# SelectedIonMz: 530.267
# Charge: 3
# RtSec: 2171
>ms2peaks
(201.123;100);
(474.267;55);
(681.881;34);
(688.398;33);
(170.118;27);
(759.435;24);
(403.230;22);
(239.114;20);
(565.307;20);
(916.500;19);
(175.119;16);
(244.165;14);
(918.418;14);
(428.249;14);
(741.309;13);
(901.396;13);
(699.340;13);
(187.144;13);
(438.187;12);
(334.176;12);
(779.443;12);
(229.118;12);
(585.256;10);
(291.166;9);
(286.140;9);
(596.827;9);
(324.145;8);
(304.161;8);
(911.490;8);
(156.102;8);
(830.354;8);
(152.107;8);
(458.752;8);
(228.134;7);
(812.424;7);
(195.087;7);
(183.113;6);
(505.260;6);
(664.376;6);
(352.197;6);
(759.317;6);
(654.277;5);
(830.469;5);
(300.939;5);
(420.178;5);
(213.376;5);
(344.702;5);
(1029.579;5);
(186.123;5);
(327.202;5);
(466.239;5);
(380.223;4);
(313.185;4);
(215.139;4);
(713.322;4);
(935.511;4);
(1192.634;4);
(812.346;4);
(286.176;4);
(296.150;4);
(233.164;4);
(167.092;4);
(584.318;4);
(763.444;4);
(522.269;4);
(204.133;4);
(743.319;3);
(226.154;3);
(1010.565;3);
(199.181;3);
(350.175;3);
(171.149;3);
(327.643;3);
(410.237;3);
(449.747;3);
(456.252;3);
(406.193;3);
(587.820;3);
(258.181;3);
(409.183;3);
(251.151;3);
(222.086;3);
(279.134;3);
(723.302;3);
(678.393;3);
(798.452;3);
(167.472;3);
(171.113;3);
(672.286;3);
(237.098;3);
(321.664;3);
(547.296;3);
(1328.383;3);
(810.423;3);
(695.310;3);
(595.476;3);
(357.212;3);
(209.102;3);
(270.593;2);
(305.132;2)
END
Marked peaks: [(175.119, "y1 +R"), (304.161, "y2 +E"), (403.230, "y3 +V"), (474.267, "y4 +A"), (688.398, "y5 +K(+86.04)"), (344.702, "y5++"), (759.435, "y6 +A"), (380.223, "y6++"), (830.469, "y7 +A"), (324.145, "b2 +HW"), (438.187, "b3 +N"), (585.256, "b4 +F"), (672.286, "b5 +S"), (759.317, "b6 +S"), (830.354, "b7 +A"), (901.396, "b8 +A"), (456.252, "y4-H2O"), (420.178, "b3-H2O"), (654.277, "b5-H2O"), (327.643, "b5-H2O++"), (741.309, "b6-H2O"), (812.346, "b7-H2O"), (296.150, "a2"), (357.212, "int AAK(+86.04)"), (428.249, "int AAK(+86.04)A")]
Sequence: HWNFSSAAK(+86.04)AVER
P(correct): 0.90
Not ruled out: none
Calculated monoisotopic mass: 1587.7794 Da | Explained intensity: 33% | Bond coverage: 11 of 12

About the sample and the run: Proteome-wide survey of lysine lactylation in the necrotrophic plant pathogen Botrytis cinerea. Mycelial proteins from a pooled set of cultures were digested, lactylated peptides were enriched with a pan anti-lactyllysine antibody and identified by LC-MS/MS; there is no comparison between conditions. Mycelia grown in YEPD, lysed in urea buffer, TCA/acetone precipitated, trypsin digested, high-pH reverse-phase fractionated, anti-lactyllysine immunoaffinity enriched; nanoLC C18 reversed-phase, Q Exactive Orbitrap data-dependent MS/MS. Sample details: organism: Botrytis cinerea; strain: B05.10; material: mycelium; genotype: wild type; medium: YEPD; extract: anti-lactyllysine enriched tryptic peptides. The protease used was trypsin. Mass spectrometer Q Exactive HF, fragmentation HCD.